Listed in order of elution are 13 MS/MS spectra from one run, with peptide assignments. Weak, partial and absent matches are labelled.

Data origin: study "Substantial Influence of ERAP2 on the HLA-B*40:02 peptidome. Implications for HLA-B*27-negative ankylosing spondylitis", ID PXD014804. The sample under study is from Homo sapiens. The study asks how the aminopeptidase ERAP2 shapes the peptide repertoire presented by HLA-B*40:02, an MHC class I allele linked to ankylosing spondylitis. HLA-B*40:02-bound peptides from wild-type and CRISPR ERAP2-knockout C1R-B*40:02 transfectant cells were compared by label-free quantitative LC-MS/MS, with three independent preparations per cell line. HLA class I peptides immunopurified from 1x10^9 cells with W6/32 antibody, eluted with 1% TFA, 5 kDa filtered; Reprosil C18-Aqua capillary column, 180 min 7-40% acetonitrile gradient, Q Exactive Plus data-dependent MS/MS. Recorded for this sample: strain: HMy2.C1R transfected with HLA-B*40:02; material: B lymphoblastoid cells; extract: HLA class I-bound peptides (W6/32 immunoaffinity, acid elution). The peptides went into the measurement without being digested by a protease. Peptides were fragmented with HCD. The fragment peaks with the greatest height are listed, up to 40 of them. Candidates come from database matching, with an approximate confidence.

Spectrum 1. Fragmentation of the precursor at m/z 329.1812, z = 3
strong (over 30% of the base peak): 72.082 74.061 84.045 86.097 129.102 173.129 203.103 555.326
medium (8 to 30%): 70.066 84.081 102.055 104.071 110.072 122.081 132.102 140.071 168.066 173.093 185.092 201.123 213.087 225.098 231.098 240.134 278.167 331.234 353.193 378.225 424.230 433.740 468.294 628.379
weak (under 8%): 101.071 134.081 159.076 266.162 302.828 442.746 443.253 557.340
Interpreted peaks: y1 +L at 132.102 | y3 +KA at 331.234 | y4 +H at 468.294 | y5 +S at 555.326 | y5++ at 278.167 | y7++ +TV at 378.225 | y8++ +E at 442.746 | b2 +TE at 231.098 | y8-H2O++ at 433.740 | b2-H2O at 213.087 | a1 at 74.061 | a2 at 203.103 | internal TV-CO at 173.129 | internal TV at 201.123 | internal SH at 225.098 | internal HK at 266.162 | internal SHK at 353.193 | internal SHKA at 424.230 | imm V at 72.082 | imm E-H2O at 84.045 | imm K-NH3 at 84.081 | imm L/I at 86.097 | imm E at 102.055 | imm H at 110.072
Rank 1: TETVSHKAL (almost certain)
Calculated monoisotopic mass: 984.5240 Da; Mass error: -2.3 ppm; Explained intensity: 78%; Backbone bonds with an ion: 6 of 8; Neutral mass: 984.522 Da

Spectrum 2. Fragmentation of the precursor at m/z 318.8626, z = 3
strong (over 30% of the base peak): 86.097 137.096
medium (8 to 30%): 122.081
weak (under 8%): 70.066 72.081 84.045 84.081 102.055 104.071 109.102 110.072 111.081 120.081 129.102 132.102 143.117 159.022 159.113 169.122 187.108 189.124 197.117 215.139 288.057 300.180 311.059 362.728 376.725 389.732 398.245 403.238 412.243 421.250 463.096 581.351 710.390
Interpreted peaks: y1 +L at 132.102 | y2 +G at 189.124 | y8++ at 421.250 | b8++ at 412.243 | b8-H2O++ at 403.238 | a2 at 215.139 | imm P at 70.066 | imm E-H2O at 84.045 | imm K-NH3 at 84.081 | imm L/I at 86.097 | imm E at 102.055
Rank 1: LERKPAAGL (more likely than not)
Neutral mass: 953.566 Da

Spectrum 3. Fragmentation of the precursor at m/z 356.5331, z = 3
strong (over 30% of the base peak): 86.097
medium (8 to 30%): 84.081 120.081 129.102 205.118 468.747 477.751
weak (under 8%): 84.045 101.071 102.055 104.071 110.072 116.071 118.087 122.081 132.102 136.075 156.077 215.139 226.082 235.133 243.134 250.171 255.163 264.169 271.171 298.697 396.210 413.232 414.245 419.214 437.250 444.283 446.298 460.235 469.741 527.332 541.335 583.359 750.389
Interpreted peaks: y1 +V at 118.087 | y2 +S at 205.118 | y4 +KI at 446.298 | y5 +H at 583.359 | y7++ +NQ at 413.232 | y8++ +E at 477.751 | b2 +IE at 243.134 | b6 at 750.389 | y8-H2O++ at 468.747 | a2 at 215.139 | imm E-H2O at 84.045 | imm K-NH3 at 84.081 | imm L/I at 86.097 | imm Q at 101.071 | imm E at 102.055 | imm H at 110.072
Rank 1: IENQHKISV (almost certain)
Calculated monoisotopic mass: 1066.5771 Da; Mass error: +0.3 ppm; Explained intensity: 65%; Backbone bonds with an ion: 7 of 8; Neutral mass: 1066.577 Da

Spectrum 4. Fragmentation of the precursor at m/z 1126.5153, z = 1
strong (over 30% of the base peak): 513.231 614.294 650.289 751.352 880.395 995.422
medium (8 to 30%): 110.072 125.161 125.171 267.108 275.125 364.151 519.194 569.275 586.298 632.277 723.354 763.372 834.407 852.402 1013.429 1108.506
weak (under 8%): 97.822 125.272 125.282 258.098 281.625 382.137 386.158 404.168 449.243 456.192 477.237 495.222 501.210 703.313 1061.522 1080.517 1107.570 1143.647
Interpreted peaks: y4 at 513.231 | y5 +H at 650.289 | y6 +I at 763.372 | y7 +A at 834.407 | b3 +YEA at 364.151 | b4 +I at 477.237 | b5 +H at 614.294 | b6 +H at 751.352 | b7 +E at 880.395 | b8 +D at 995.422 | y4-H2O at 495.222 | y5-H2O at 632.277 | a4 at 449.243 | a5 at 586.298 | a6 at 723.354 | a7 at 852.402 | parent-H2O at 1108.506 | internal HE at 267.108 | internal HH at 275.125 | internal HED at 382.137 | internal HHE-H2O at 386.158 | internal HHE at 404.168 | internal HHED at 519.194 | imm H at 110.072
Rank 1: YEAIHHEDL (almost certain)
Calculated monoisotopic mass: 1125.5091 Da; Mass error: -0.9 ppm; Explained intensity: 88%; Backbone bonds with an ion: 7 of 8; Neutral mass: 1125.508 Da

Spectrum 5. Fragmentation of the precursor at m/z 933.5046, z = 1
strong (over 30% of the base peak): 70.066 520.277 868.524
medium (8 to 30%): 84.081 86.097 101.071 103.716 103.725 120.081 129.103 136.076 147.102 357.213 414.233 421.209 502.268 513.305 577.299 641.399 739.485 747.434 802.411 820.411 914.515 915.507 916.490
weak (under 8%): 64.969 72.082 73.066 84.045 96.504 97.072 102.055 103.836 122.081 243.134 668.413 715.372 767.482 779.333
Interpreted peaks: y3 +PQL at 357.213 | y4 +G at 414.233 | y5 +V at 513.305 | y6 +K at 641.399 | b3 +YEK at 421.209 | b4 +V at 520.277 | b5 +G at 577.299 | b7 +PQ at 802.411 | b4-H2O at 502.268 | imm P at 70.066 | imm V at 72.082 | imm E-H2O at 84.045 | imm K-NH3 at 84.081 | imm L/I at 86.097 | imm Q at 101.071 | imm E at 102.055 | imm Y at 136.076
Rank 1: YEKVGPQL (almost certain)
Calculated monoisotopic mass: 932.4967 Da; Mass error: +0.6 ppm; Explained intensity: 43%; Backbone bonds with an ion: 5 of 7; Neutral mass: 932.497 Da

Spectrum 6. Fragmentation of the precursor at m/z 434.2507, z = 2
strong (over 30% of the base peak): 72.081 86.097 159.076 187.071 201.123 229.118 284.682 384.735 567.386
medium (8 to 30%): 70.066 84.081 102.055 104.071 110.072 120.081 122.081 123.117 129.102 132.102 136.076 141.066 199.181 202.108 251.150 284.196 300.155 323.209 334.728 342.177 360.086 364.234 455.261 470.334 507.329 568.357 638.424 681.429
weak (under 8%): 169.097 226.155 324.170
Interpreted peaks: y3 +HSV at 342.177 | y4 +L at 455.261 | y6 +II at 681.429 | b2 +GE at 187.071 | b3 +I at 300.155 | y3-H2O at 324.170 | a2 at 159.076 | internal ILH at 364.234 | imm V at 72.081 | imm L/I at 86.097 | imm E at 102.055 | imm H at 110.072
Rank 1: GEIILHSV (almost certain)
Calculated monoisotopic mass: 866.4862 Da; Mass error: +0.8 ppm; Explained intensity: 41%; Backbone bonds with an ion: 4 of 7; Neutral mass: 866.487 Da

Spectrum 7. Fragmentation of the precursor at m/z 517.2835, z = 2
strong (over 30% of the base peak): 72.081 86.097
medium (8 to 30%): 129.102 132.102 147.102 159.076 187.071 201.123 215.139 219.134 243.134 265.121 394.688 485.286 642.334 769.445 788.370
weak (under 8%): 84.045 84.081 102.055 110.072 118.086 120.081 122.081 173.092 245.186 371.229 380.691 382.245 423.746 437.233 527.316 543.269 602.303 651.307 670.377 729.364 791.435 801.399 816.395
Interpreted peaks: y1 +V at 118.086 | y2 +M[+15.9949] at 265.121 | y7 at 791.435 | b2 +LE at 243.134 | b3 +K at 371.229 | b6 +ALD at 670.377 | b7 +V at 769.445 | y2-CH4SO at 201.123 | a2 at 215.139 | parent-CH4SO++ at 485.286 | imm V at 72.081 | imm E-H2O at 84.045 | imm K-NH3 at 84.081 | imm L/I at 86.097 | imm E at 102.055
Rank 1: LEKALDVM[+15.9949]V (almost certain)
Calculated monoisotopic mass: 1032.5525 Da; Mass error: -0.1 ppm; Explained intensity: 55%; Backbone bonds with an ion: 5 of 8; Neutral mass: 1032.552 Da

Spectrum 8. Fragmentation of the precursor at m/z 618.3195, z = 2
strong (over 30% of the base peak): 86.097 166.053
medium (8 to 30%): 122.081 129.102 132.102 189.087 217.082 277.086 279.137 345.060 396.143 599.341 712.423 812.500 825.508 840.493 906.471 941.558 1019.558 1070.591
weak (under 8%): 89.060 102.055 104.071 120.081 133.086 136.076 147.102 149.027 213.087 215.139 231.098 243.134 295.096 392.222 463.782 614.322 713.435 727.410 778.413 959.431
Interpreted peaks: y1 +M[+15.9949] at 166.053 | y2 +E at 295.096 | y3 +T at 396.143 | y6 +RLI at 778.413 | y7 +Q at 906.471 | y8 +I at 1019.558 | b2 +SE at 217.082 | b5 +IQR at 614.322 | b6 +L at 727.410 | b7 +I at 840.493 | b9 +TE at 1070.591 | y2-CH4SO at 231.098 | y2-H2O at 277.086 | a2 at 189.087 | a7 at 812.500 | internal IT at 215.139 | internal EI at 243.134 | imm L/I at 86.097 | imm E at 102.055
Rank 1: SEIQRLITEM[+15.9949] (almost certain)
Calculated monoisotopic mass: 1234.6227 Da; Mass error: +1.4 ppm; Explained intensity: 64%; Backbone bonds with an ion: 8 of 9; Neutral mass: 1234.624 Da

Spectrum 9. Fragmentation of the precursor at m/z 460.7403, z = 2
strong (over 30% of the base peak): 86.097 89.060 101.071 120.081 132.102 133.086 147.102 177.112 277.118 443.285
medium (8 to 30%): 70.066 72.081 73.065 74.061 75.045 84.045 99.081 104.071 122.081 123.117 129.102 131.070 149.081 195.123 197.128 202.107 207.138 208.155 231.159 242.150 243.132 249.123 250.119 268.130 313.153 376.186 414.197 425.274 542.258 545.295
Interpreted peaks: y1 +L at 132.102 | y5 at 545.295 | b2 +FE at 277.118 | b3 +V at 376.186 | y2-H2O at 242.150 | y2-NH3 at 243.132 | b5-H2O at 542.258 | a2 at 249.123 | internal PSTQ at 414.197 | imm P at 70.066 | imm V at 72.081 | imm T at 74.061 | imm E-H2O at 84.045 | imm L/I at 86.097 | imm Q at 101.071 | imm F at 120.081
Rank 1: FEVPSTQL (highly likely)
Calculated monoisotopic mass: 919.4651 Da; Mass error: +1.0 ppm; Explained intensity: 47%; Backbone bonds with an ion: 3 of 7; Neutral mass: 919.466 Da

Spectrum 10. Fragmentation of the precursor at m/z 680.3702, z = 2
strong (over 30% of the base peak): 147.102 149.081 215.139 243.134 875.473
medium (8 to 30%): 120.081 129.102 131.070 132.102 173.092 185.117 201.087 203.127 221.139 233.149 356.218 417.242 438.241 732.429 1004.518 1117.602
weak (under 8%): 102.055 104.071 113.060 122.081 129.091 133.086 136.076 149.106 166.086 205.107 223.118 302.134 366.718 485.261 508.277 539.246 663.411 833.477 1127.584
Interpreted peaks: y1 +L at 132.102 | y2 +T at 233.149 | y4 +QF at 508.277 | y7 +PNR at 875.473 | y7++ at 438.241 | y8 +E at 1004.518 | y9 +L at 1117.602 | b2 +IE at 243.134 | b3 +L at 356.218 | b4 +E at 485.261 | b9 at 1127.584 | a2 at 215.139 | imm E at 102.055 | imm F at 120.081
Rank 1: IELEPNRQFTL (almost certain)
Calculated monoisotopic mass: 1358.7194 Da; Mass error: +4.7 ppm; Explained intensity: 43%; Backbone bonds with an ion: 6 of 10; Neutral mass: 1358.726 Da

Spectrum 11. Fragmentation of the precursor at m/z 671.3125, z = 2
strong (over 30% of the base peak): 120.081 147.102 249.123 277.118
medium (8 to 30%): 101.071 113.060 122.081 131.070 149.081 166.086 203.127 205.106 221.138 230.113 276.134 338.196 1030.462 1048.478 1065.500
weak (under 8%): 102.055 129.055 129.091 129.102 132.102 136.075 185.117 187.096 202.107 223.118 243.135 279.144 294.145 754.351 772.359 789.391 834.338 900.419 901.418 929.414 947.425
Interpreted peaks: y1 +F at 166.086 | y2 +Q at 294.145 | y7 at 789.391 | y9 +FE at 1065.500 | b2 +FE at 277.118 | b7 at 834.338 | b8 +L at 947.425 | b9 +T at 1048.478 | y2-H2O at 276.134 | y7-NH3 at 772.359 | y8-H2O at 900.419 | b8-H2O at 929.414 | b9-H2O at 1030.462 | a2 at 249.123 | internal TQ at 230.113 | imm Q at 101.071 | imm E at 102.055 | imm F at 120.081 | y8-H2O iso1 at 901.418
Rank 1: FEFEGHSLTQF (almost certain)
Calculated monoisotopic mass: 1340.6037 Da; Mass error: +5.0 ppm; Explained intensity: 52%; Backbone bonds with an ion: 6 of 10; Neutral mass: 1340.610 Da

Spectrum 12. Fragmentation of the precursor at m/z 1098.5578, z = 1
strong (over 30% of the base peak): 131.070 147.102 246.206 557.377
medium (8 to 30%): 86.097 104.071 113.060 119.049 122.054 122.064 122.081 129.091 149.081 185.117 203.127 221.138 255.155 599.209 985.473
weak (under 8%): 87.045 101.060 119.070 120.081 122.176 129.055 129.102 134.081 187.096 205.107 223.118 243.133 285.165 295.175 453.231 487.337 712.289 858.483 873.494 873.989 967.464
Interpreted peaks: y5 at 557.377 | y7 +WD at 858.483 | b5 at 599.209 | b6 +L at 712.289 | b8 +VR at 967.464 | imm L/I at 86.097
Rank 1: [-17.0265]-QEWDGLVRI (almost certain)
Calculated monoisotopic mass: 1097.5506 Da; Mass error: -0.0 ppm; Explained intensity: 16%; Backbone bonds with an ion: 5 of 8; Neutral mass: 1097.551 Da

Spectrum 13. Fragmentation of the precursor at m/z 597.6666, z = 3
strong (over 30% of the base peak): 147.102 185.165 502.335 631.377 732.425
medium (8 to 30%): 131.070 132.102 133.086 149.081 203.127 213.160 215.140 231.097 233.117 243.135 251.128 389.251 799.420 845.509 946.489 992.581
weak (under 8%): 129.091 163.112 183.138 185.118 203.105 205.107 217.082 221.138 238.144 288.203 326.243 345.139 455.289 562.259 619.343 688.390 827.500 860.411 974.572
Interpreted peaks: y1 +L at 132.102 | y2 +R at 288.203 | y3 +T at 389.251 | y4 +L at 502.335 | y5 +E at 631.377 | y6 +T at 732.425 | y7 +L at 845.509 | y8 +F at 992.581 | b2 +VL at 213.160 | b3 +L at 326.243 | b4 +E at 455.289 | b7 +SEQ at 799.420 | b8 +F at 946.489 | y7-H2O at 827.500 | y8-H2O at 974.572 | a2 at 185.165 | internal TE-CO at 203.105 | internal LT at 215.140 | internal ES at 217.082 | internal TE at 231.097 | internal LE at 243.135 | internal SEQ at 345.139
Rank 1: VLLESEQFLTELTRL (almost certain)
Calculated monoisotopic mass: 1789.9826 Da; Mass error: -2.6 ppm; Explained intensity: 70%; Backbone bonds with an ion: 11 of 14; Neutral mass: 1789.978 Da